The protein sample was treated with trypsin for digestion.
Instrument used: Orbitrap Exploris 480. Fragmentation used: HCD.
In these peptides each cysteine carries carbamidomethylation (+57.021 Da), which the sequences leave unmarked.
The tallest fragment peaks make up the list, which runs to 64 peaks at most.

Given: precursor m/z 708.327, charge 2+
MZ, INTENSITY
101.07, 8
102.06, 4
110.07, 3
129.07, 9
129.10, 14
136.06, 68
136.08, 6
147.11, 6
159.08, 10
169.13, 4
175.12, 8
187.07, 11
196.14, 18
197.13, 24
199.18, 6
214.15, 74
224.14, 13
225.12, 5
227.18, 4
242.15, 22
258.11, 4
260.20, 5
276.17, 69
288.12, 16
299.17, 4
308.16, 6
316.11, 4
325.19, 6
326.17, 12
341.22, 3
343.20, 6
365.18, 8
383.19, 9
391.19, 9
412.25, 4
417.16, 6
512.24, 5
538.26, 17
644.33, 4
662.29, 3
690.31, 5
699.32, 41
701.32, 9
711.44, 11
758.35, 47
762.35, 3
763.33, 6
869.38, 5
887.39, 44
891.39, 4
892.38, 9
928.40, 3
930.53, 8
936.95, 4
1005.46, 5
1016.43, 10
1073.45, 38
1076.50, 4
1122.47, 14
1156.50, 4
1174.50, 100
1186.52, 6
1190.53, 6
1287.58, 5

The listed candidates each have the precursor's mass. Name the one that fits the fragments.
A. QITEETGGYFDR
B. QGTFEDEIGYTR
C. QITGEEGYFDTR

Best fit: C

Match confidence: very high
Fragment ions:
y1 175.12
y2 276.17
y3 391.19
y4 538.26
y5 701.32
y6 758.35
y7 887.39
y8 1016.43
y9 1073.45
y10 1174.50
y11 1287.58
b2 242.15
b3 343.20
y7-H2O 869.38
b2-H2O 224.14
b2-NH3 225.12
b3-H2O 325.19
b3-NH3 326.17
b4-NH3 383.19
b5-NH3 512.24
b10-H2O 1122.47
a1 101.07
a2 214.15
parent-H2O²⁺ 699.32
internal TG 159.08
internal GE 187.07
internal TGE 288.12
internal GEE 316.11
internal TGEE 417.16
E immonium 102.06
Y immonium 136.08